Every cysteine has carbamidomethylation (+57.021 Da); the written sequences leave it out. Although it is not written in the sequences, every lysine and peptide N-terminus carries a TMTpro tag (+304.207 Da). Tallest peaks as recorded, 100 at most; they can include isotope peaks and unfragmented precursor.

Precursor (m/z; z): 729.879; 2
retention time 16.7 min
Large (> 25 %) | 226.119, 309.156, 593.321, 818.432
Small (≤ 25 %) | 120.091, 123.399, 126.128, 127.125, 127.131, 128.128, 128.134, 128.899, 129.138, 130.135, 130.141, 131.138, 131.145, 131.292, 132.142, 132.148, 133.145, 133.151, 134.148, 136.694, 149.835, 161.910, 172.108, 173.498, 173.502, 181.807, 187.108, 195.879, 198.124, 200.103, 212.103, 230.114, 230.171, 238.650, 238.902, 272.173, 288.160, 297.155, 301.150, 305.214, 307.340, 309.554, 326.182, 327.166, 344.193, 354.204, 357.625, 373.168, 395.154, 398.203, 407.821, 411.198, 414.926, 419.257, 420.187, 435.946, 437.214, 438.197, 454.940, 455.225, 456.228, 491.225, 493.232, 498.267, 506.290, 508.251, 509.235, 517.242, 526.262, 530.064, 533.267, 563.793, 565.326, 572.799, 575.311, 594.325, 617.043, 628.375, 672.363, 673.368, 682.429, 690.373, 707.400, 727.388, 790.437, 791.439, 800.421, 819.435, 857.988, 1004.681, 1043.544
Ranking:
  NSSPQPQTQAP, 0.99
Modified residues: only the fixed ones
Elemental formula: C55[13C]7H100N16[15N]2O22
Monoisotopic mass: 1457.7435 Da
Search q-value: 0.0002
Protein match: Purkinje cell protein 2 (Pcp2, A0A8I5ZW35)
Residues: 161-171
Taxon: Rattus norvegicus
Measured neutral mass: 1457.743 Da
Order not shown by the fragments: P6-Q7, T8-Q9, A10-P11
Labelled peaks: reporter ion = 126.128; reporter ion = 127.125; reporter ion = 127.131; reporter ion = 128.128; reporter ion = 128.134; reporter ion = 129.138; reporter ion = 130.135; reporter ion = 130.141; reporter ion = 131.138; reporter ion = 131.145; reporter ion = 132.142; reporter ion = 132.148; reporter ion = 133.145; reporter ion = 133.151; reporter ion = 134.148; int QA-CO = 172.108; y2 = 187.108; int PQ-CO = 198.124; int QA = 200.103; int QT-H2O = 212.103; int PQ = 226.119; int QT = 230.114; y3-H2O = 297.155; int TQA = 301.150; tag ion = 305.214; int PQT-H2O = 309.156; int PQT = 327.166; y4-H2O = 398.203; b1 = 419.257; int QPQT = 455.225; int QPQT iso1 = 456.228; b2 = 506.290; y5-H2O = 526.262; a3 = 565.326; b3-H2O = 575.311; b3 = 593.321; b3 iso1 = 594.325; b4-H2O = 672.363; b4-H2O iso1 = 673.368; b4 = 690.373; a5 = 790.437; a5 iso1 = 791.439; b5-H2O = 800.421; b5 = 818.432; b5 iso1 = 819.435; b7 = 1043.544

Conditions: Sample source (organism): Rattus norvegicus. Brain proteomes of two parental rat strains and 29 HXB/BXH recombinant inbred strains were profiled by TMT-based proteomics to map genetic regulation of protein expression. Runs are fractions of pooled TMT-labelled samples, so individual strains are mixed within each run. The sample was digested using trypsin. Mass spectrometer: Orbitrap Fusion. Fragmentation method: HCD.